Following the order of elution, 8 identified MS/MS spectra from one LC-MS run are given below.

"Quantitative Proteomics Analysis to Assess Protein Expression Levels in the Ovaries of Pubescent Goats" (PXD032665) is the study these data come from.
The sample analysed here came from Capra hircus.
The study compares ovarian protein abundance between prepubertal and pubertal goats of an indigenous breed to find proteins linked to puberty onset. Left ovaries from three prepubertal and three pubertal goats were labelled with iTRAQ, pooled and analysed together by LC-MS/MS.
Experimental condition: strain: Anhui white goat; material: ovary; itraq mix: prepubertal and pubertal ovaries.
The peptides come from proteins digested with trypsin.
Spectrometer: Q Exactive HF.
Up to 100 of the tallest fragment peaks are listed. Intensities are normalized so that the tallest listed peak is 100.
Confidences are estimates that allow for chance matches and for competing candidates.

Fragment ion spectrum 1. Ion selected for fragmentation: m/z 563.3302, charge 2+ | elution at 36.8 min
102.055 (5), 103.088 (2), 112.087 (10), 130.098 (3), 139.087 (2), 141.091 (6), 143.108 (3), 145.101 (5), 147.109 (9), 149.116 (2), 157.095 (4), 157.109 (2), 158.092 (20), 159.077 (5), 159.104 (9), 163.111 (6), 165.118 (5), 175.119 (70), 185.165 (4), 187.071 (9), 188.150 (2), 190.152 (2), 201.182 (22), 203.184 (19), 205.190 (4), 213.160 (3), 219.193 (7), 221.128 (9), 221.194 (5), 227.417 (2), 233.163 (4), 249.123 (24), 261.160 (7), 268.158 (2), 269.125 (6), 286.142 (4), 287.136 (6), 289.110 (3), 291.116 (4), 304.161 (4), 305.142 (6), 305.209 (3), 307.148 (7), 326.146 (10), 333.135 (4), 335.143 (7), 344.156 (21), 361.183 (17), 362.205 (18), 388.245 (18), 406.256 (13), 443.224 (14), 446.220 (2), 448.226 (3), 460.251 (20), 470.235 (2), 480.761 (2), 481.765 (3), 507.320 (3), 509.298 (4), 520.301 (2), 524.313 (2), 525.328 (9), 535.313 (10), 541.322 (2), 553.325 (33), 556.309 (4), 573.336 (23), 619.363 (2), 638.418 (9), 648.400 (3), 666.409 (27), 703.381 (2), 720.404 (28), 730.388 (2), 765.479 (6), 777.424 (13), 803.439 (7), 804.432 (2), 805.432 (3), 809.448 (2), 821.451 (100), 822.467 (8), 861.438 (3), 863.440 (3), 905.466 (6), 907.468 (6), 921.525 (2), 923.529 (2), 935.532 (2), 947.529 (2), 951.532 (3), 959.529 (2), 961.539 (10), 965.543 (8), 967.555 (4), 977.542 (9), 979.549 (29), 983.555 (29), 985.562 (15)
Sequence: (itraq8)-TFLVGER (high)
Fragment ions: 175.12 y(1) | 304.16 y(2) | 361.18 y(3) | 460.25 y(4) | 573.34 y(5) | 720.40 y(6) | 406.26 b(1) | 553.33 b(2) | 666.41 b(3) | 765.48 b(4) | 951.53 b(6) | 157.11 y(1)-H2O | 158.09 y(1)-NH3 | 287.14 y(2)-NH3 | 344.16 y(3)-NH3 | 443.22 y(4)-NH3 | 556.31 y(5)-NH3 | 703.38 y(6)-NH3 | 535.31 b(2)-H2O | 648.40 b(3)-H2O | 525.33 a(2) | 638.42 a(3) | 286.14 internal VGE | 102.06 imm(E) | 112.09 imm(R-NH3)

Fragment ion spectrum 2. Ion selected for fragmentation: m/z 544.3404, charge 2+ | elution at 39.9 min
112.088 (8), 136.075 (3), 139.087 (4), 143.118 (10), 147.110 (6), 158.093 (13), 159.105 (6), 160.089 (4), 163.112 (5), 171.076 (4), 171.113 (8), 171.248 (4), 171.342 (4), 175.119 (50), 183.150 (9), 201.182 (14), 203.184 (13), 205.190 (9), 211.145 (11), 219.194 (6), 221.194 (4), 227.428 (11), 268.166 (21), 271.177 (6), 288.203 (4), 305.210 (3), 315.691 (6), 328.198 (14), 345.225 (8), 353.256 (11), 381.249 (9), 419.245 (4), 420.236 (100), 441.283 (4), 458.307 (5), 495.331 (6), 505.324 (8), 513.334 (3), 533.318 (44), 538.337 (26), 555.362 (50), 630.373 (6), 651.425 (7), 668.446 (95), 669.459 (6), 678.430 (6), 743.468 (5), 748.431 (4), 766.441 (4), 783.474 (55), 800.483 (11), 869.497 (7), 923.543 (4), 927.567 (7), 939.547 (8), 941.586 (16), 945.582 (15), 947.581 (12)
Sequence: (itraq8)-DIPLGIR (high)
Fragment ions: 175.12 y(1) | 288.20 y(2) | 345.23 y(3) | 458.31 y(4) | 555.36 y(5) | 668.45 y(6) | 420.24 b(1) | 533.32 b(2) | 630.37 b(3) | 743.47 b(4) | 800.48 b(5) | 158.09 y(1)-NH3 | 271.18 y(2)-NH3 | 328.20 y(3)-NH3 | 441.28 y(4)-NH3 | 538.34 y(5)-NH3 | 651.43 y(6)-NH3 | 505.32 a(2) | 143.12 internal LG-CO | 171.11 internal LG | 183.15 internal IP-CO | 211.15 internal IP | 268.17 internal PLG | 381.25 internal IPLG | 112.09 imm(R-NH3) | 305.21 cleaved tag

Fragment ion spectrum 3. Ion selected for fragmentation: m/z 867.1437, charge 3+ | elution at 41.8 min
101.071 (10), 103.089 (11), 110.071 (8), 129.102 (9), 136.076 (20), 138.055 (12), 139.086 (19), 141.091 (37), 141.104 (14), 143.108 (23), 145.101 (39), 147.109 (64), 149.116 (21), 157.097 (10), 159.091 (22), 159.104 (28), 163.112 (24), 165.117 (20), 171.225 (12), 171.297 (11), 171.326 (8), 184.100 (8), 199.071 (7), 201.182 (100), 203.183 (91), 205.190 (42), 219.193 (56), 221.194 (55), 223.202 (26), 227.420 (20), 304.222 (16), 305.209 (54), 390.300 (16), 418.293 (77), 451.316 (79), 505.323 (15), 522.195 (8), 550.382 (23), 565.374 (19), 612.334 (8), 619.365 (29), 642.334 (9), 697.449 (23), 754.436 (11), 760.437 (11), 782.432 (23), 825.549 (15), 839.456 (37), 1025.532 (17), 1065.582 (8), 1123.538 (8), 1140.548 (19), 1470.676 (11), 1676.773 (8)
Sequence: (itraq8)-ISNYGWDQSDK(itraq8)FVK(itraq8) (high)
Fragment ions: 451.32 y(1) | 550.38 y(2) | 697.45 y(3) | 565.37 y(4)++ | 418.29 b(1) | 505.32 b(2) | 619.37 b(3) | 782.43 b(4) | 839.46 b(5) | 1025.53 b(6) | 1140.55 b(7) | 1470.68 b(10) | 1123.54 b(7)-NH3 | 390.30 a(1) | 754.44 a(4) | 522.20 internal YGWD | 101.07 imm(Q) | 136.08 imm(Y) | 159.09 imm(W) | 305.21 cleaved tag

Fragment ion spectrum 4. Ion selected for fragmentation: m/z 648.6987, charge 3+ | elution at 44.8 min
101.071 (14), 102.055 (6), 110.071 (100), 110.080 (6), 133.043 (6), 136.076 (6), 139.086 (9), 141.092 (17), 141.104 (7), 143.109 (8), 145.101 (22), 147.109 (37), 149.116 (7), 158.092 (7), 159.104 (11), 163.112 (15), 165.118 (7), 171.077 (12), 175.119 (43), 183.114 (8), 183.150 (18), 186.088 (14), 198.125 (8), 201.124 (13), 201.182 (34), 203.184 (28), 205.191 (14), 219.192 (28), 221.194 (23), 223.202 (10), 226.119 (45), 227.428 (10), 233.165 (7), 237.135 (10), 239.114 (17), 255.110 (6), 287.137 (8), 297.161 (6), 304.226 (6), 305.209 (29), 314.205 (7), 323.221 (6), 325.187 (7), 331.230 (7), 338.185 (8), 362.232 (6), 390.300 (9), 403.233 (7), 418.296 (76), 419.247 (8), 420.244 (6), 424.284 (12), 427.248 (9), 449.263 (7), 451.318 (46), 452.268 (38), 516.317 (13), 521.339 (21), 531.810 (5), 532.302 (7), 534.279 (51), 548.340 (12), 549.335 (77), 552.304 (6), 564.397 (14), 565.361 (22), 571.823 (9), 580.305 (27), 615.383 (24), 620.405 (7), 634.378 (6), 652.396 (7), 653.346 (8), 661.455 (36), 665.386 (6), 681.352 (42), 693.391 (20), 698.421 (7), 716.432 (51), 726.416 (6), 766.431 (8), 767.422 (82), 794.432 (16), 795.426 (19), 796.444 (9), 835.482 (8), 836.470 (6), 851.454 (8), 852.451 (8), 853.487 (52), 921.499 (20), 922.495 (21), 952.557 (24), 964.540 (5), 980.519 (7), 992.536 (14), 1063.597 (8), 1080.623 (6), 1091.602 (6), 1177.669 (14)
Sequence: (itraq8)-FLSDPQVHTVLVER (fairly high)
Fragment ions: 175.12 y(1) | 403.23 y(3) | 516.32 y(4) | 615.38 y(5) | 716.43 y(6) | 853.49 y(7) | 427.25 y(7)++ | 952.56 y(8) | 1080.62 y(9) | 1177.67 y(10) | 565.36 b(2) | 652.40 b(3) | 767.42 b(4) | 992.54 b(6) | 1091.60 b(7) | 158.09 y(1)-NH3 | 287.14 y(2)-NH3 | 698.42 y(6)-H2O | 835.48 y(7)-H2O | 836.47 y(7)-NH3 | 1063.60 y(9)-NH3 | 531.81 y(9)-H2O++ | 532.30 y(9)-NH3++ | 681.35 y(12)-H2O++ | 634.38 b(3)-H2O | 424.28 a(1) | 964.54 a(6) | 314.21 internal TVL | 325.19 internal PQV | 338.19 internal VHT | 101.07 imm(Q) | 102.06 imm(E) | 110.07 imm(H)

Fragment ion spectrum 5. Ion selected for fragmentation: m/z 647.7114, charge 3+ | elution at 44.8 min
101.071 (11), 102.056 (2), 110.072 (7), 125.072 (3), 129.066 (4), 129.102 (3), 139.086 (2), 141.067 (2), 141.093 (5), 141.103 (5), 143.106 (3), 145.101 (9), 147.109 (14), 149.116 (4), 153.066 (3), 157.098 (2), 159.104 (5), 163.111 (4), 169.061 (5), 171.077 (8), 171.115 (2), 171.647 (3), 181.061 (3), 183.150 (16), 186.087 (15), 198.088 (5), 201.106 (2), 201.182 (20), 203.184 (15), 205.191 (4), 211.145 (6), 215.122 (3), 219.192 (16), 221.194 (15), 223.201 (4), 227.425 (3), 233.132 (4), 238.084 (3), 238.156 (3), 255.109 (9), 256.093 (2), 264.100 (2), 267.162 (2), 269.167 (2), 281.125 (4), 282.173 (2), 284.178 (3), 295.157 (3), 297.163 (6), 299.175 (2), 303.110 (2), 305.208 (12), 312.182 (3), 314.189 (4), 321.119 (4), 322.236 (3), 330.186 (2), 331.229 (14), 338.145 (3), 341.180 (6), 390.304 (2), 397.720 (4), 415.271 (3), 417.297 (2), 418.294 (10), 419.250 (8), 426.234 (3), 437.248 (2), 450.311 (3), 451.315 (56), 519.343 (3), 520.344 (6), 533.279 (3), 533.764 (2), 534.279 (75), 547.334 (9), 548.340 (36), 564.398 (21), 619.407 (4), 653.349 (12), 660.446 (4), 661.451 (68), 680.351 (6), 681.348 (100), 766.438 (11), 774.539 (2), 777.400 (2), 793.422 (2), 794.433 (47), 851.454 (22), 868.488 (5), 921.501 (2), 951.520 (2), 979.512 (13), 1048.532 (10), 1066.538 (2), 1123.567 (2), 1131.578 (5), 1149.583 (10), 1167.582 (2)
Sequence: (itraq8)-NDFIGQSTIPLK(itraq8) (high)
Fragment ions: 451.32 y(1) | 564.40 y(2) | 661.45 y(3) | 331.23 y(3)++ | 774.54 y(4) | 419.25 b(1) | 534.28 b(2) | 681.35 b(3) | 794.43 b(4) | 851.45 b(5) | 979.51 b(6) | 1066.54 b(7) | 1167.58 b(8) | 777.40 b(4)-NH3 | 1048.53 b(7)-H2O | 1149.58 b(8)-H2O | 653.35 a(3) | 766.44 a(4) | 951.52 a(6) | 183.15 internal IP-CO | 186.09 internal GQ | 211.15 internal IP | 101.07 imm(Q)

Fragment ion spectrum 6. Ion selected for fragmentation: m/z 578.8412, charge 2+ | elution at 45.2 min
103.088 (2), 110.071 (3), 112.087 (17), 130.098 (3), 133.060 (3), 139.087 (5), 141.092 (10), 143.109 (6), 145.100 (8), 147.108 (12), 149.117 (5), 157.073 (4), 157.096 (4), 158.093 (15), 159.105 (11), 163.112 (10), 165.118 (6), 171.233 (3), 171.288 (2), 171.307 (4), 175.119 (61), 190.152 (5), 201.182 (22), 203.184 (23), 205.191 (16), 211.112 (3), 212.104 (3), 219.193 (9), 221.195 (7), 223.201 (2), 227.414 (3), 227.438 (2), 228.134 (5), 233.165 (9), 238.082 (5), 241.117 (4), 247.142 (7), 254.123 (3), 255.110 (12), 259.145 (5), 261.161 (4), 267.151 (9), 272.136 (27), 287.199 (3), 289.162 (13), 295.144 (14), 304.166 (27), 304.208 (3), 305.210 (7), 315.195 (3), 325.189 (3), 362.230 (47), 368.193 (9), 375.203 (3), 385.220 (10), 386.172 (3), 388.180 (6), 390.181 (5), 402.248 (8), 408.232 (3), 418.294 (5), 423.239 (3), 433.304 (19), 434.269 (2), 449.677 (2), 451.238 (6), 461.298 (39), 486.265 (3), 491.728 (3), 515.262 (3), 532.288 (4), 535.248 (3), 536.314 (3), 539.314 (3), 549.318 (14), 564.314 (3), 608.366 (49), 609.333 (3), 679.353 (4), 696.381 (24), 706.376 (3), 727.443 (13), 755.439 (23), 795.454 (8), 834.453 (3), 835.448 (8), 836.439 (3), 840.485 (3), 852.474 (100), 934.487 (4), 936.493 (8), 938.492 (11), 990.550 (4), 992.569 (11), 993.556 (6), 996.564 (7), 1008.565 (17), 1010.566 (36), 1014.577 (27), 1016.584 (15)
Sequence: (itraq8)-GVFFLNR (high)
Fragment ions: 175.12 y(1) | 289.16 y(2) | 402.25 y(3) | 549.32 y(4) | 696.38 y(5) | 795.45 y(6) | 362.23 b(1) | 461.30 b(2) | 608.37 b(3) | 755.44 b(4) | 158.09 y(1)-NH3 | 272.14 y(2)-NH3 | 385.22 y(3)-NH3 | 532.29 y(4)-NH3 | 679.35 y(5)-NH3 | 433.30 a(2) | 727.44 a(4) | 375.20 internal FLN | 112.09 imm(R-NH3)

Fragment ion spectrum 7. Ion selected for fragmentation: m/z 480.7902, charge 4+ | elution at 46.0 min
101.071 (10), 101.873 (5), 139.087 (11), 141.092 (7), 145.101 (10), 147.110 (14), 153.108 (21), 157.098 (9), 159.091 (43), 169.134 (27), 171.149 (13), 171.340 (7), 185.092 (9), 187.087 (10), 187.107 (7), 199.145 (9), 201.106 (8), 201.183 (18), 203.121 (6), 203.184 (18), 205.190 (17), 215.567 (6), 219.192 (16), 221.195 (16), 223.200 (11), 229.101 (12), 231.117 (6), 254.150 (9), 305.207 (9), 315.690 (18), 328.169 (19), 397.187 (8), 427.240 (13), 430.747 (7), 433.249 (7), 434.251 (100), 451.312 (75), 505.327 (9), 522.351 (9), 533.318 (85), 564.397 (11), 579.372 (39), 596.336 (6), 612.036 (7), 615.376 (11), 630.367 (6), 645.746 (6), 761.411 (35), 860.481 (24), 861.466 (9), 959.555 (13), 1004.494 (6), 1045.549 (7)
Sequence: (itraq8)-EVPMVVVSPVGAK(itraq8) (high)
Fragment ions: 451.31 y(1) | 522.35 y(2) | 579.37 y(3) | 434.25 b(1) | 533.32 b(2) | 630.37 b(3) | 761.41 b(4) | 860.48 b(5) | 959.56 b(6) | 505.33 a(2) | 157.10 internal VG | 185.09 internal SP | 187.11 internal VS | 201.11 internal PM-CO | 229.10 internal PM | 254.15 internal PVG

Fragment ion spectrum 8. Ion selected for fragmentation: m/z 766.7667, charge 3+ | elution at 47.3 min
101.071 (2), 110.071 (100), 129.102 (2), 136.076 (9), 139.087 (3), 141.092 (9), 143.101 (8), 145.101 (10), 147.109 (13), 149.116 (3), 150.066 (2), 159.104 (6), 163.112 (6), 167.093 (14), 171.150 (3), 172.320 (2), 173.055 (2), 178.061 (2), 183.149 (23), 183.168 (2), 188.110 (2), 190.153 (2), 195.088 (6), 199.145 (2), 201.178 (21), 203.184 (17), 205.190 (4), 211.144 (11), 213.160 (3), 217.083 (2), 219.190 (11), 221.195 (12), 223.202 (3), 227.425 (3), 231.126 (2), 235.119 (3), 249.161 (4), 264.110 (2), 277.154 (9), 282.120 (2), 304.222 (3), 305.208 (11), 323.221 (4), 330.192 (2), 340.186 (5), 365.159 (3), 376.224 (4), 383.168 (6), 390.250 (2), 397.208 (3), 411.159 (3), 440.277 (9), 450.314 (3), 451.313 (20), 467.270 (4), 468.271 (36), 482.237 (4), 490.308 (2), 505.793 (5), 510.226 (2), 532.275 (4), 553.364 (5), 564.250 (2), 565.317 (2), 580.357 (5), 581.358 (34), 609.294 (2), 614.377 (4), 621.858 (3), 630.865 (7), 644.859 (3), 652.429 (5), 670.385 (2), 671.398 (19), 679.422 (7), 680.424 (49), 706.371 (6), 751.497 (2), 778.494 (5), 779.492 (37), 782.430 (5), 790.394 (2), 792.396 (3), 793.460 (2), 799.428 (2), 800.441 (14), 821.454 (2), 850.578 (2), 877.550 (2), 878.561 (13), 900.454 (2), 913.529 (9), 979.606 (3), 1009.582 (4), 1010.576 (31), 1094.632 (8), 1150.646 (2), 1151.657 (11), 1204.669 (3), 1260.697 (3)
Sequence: (itraq8)-YLVVVTDGHPLEGYK(itraq8) (high)
Fragment ions: 451.31 y(1) | 614.38 y(2) | 671.40 y(3) | 800.44 y(4) | 913.53 y(5) | 1010.58 y(6) | 505.79 y(6)++ | 468.27 b(1) | 581.36 b(2) | 680.42 b(3) | 779.49 b(4) | 878.56 b(5) | 979.61 b(6) | 1094.63 b(7) | 1151.66 b(8) | 644.86 b(9)++ | 782.43 y(4)-H2O | 565.32 y(7)-H2O++ | 440.28 a(1) | 553.36 a(2) | 652.43 a(3) | 751.50 a(4) | 167.09 internal GH-CO | 171.15 internal VV-CO | 173.06 internal DG | 183.15 internal PL-CO | 195.09 internal GH | 199.15 internal VV | 211.14 internal PL | 213.16 internal LV | 217.08 internal TD | 235.12 internal HP | 340.19 internal PLE | 397.21 internal PLEG | 411.16 internal TDGH | 110.07 imm(H) | 136.08 imm(Y) | 305.21 cleaved tag